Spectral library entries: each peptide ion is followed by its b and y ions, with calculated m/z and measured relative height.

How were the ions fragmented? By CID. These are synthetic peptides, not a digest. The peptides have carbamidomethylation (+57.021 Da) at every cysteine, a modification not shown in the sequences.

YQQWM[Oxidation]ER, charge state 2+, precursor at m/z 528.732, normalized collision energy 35
175.119=20 y(1)+
292.129=400 b(2)+
304.162=50 y(2)+
383.171=20 y(5)++
420.188=120 b(3)+
447.200=70 y(6)++
451.197=90 y(3)+
606.267=40 b(4)+
637.276=340 y(4)+
753.302=30 b(5)+
765.335=1000 y(5)+
882.345=30 b(6)+
893.393=10 y(6)+

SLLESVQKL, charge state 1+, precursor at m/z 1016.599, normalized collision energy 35
314.207=110 b(3)+
388.255=384 y(3)+
443.250=411 b(4)+
487.324=301 y(4)+
530.282=288 b(5)+
574.356=1000 y(5)+
629.350=699 b(6)+
703.398=425 y(6)+
757.409=562 b(7)+
816.483=575 y(7)+
885.504=959 b(8)+
929.567=27 y(8)+

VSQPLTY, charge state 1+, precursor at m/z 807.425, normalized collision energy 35
283.129=70 y(2)+
315.166=10 b(3)+
396.213=10 y(3)+
412.219=10 b(4)+
493.266=1000 y(4)+
525.303=150 b(5)+
621.324=110 y(5)+
626.351=490 b(6)+

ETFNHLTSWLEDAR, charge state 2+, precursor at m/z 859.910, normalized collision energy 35
246.156=130 y(2)+
361.183=87 y(3)+
465.719=11 b(8)++
489.238=11 y(8)++
490.226=109 y(4)+
492.209=11 b(4)+
558.759=11 b(9)++
603.310=283 y(5)+
614.309=163 y(10)++
615.301=43 b(10)++
629.268=141 b(5)+
671.331=109 y(11)++
679.822=54 b(11)++
737.336=43 b(12)++
742.352=1000 b(6)+
744.865=120 y(12)++
789.389=217 y(6)+
795.389=272 y(13)++
843.400=196 b(7)+
876.421=413 y(7)+
930.432=76 b(8)+
977.469=1000 y(8)+
1090.553=554 y(9)+
1116.511=76 b(9)+
1227.612=196 y(10)+
1229.595=76 b(10)+
1341.655=65 y(11)+
1358.638=65 b(11)+
1473.664=380 b(12)+
1544.702=54 b(13)+

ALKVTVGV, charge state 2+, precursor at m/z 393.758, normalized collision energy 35
118.086=30 y(1)+
175.108=190 y(2)+
185.128=680 b(2)+
274.176=100 y(3)+
313.223=80 b(3)+
335.218=60 b(7)++
358.239=20 y(7)++
375.224=90 y(4)+
412.292=40 b(4)+
474.292=180 y(5)+
513.340=100 b(5)+
602.387=1000 y(6)+
612.408=350 b(6)+
669.429=170 b(7)+
715.471=10 y(7)+

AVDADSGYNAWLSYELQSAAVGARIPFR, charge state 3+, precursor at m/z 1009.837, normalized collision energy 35
357.177=30 b(4)+
408.746=50 y(7)++
472.204=60 b(5)+
493.798=20 y(9)++
529.317=10 y(10)++
559.236=50 b(6)+
572.833=50 y(11)++
616.257=30 b(7)+
636.862=20 y(12)++
693.404=40 y(13)++
757.926=70 y(14)++
759.462=20 y(6)+
779.321=80 b(8)+
816.484=10 y(7)+
839.457=130 y(15)++
882.973=520 y(16)++
893.364=50 b(9)+
915.552=40 y(8)+
939.515=520 y(17)++
964.401=110 b(10)+
986.589=30 y(9)+
1032.555=820 y(18)++
1068.073=450 y(19)++
1125.095=1000 y(20)++
1150.480=40 b(11)+
1206.627=530 y(21)++
1235.137=930 y(22)++
1263.564=40 b(12)+
1278.653=990 y(23)++
1305.135=10 b(25)++
1336.167=750 y(24)++
1350.596=10 b(13)+
1371.685=250 y(25)++
1429.199=520 y(26)++

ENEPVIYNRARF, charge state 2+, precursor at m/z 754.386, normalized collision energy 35
393.224=42 y(3)+
470.188=28 b(4)+
568.322=1000 y(9)++
632.844=56 y(10)++
663.369=70 y(5)+
671.847=718 b(11)++
682.341=42 b(6)+
689.865=761 y(11)++
826.432=28 y(6)+
1115.548=28 b(9)+
1135.637=14 y(9)+
1186.585=28 b(10)+

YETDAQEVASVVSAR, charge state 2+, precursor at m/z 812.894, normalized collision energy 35
246.156=30 y(2)+
293.113=90 b(2)+
333.188=330 y(3)+
394.161=40 b(3)+
432.257=420 y(4)+
509.188=70 b(4)+
523.285=10 y(10)++
531.325=210 y(5)+
580.225=120 b(5)+
618.357=690 y(6)+
666.841=190 y(13)++
689.394=1000 y(7)+
708.284=170 b(6)+
731.363=10 y(14)++
788.462=550 y(8)+
837.326=160 b(7)+
917.505=590 y(9)+
936.395=320 b(8)+
1007.432=280 b(9)+
1045.564=480 y(10)+
1094.464=80 b(10)+
1116.601=180 y(11)+
1193.532=100 b(11)+
1231.628=120 y(12)+
1292.600=220 b(12)+
1332.675=190 y(13)+
1379.633=40 b(13)+
1450.670=30 b(14)+

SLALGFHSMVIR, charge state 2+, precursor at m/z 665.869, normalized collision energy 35
201.123=104 b(2)+
272.160=299 b(3)+
288.203=90 y(2)+
363.700=15 b(7)++
371.705=45 y(6)++
385.245=60 b(4)+
387.271=60 y(3)+
442.266=30 b(5)+
445.239=60 y(7)++
473.750=224 y(8)++
518.312=119 y(4)+
530.292=657 y(9)++
565.811=911 y(10)++
589.334=90 b(6)+
605.344=448 y(5)+
622.353=254 y(11)++
726.393=164 b(7)+
742.403=612 y(6)+
813.425=75 b(8)+
889.471=358 y(7)+
944.466=45 b(9)+
946.493=1000 y(8)+
1043.534=75 b(10)+
1059.577=269 y(9)+
1130.614=119 y(10)+
1156.618=119 b(11)+